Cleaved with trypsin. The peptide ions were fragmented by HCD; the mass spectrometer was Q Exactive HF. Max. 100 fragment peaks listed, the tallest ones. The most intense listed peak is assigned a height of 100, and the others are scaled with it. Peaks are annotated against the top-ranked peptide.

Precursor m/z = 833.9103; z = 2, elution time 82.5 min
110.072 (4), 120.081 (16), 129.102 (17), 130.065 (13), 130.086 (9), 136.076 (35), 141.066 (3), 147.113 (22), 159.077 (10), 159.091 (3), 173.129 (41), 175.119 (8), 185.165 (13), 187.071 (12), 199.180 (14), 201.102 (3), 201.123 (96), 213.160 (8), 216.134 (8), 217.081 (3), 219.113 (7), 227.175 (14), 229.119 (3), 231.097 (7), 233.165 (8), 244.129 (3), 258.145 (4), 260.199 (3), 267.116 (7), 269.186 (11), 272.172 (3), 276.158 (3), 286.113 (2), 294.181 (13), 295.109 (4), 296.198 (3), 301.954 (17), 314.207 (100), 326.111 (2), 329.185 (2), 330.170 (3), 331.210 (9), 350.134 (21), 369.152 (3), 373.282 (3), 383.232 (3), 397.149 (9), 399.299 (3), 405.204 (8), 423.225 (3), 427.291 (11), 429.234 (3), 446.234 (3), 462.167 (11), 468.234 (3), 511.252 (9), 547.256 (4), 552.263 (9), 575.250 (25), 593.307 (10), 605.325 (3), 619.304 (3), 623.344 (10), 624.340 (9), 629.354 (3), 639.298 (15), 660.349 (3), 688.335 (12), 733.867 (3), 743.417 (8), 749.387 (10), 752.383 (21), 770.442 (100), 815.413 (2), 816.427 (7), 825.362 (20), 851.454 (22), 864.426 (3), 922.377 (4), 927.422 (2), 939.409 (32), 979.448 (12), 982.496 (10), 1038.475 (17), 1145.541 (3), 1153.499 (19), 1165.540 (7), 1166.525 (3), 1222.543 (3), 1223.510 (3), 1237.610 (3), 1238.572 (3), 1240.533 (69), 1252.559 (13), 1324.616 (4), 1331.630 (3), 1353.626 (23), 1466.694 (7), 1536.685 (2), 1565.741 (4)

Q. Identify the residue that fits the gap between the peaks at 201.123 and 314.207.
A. The spacing comes out at 113.084. That corresponds to leucine or isoleucine (L/I), residue mass 113.084.

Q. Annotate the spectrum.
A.
mz,ion
147.113,y1
276.158,y2
405.204,y3
552.263,y4
639.298,y5
825.362,y7
939.409,y8
1038.475,y9
1153.499,y10
1240.533,y11
1353.626,y12
1466.694,y13
733.867,y13^2+
201.123,b2
314.207,b3
427.291,b4
629.354,b6
129.102,y1-H2O
130.086,y1-NH3
258.145,y2-H2O
922.377,y8-NH3
1222.543,y11-H2O
1223.510,y11-NH3
296.198,b3-H2O
173.129,a2
399.299,a4
159.077,internal-GE-CO
187.071,internal-GE
199.180,internal-LL-CO
217.081,internal-ES
227.175,internal-LL
429.234,internal-LLSD
120.081,imm. F

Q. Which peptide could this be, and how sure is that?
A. SLLLSDVNGESFEEK, confident

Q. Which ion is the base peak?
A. m/z 314.207 represents b3, namely the first 3 residues (SLL), charge 1+.

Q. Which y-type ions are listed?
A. y1, y2, y3, y4, y5, y7, y8, y9, y10, y11, y12 and y13.

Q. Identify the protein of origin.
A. GTD-binding domain-containing protein (MYOB12, F4KDE6), residues 165 to 179; number of other genes with the same peptide: 3.

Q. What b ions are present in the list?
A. b2, b3, b4 and b6.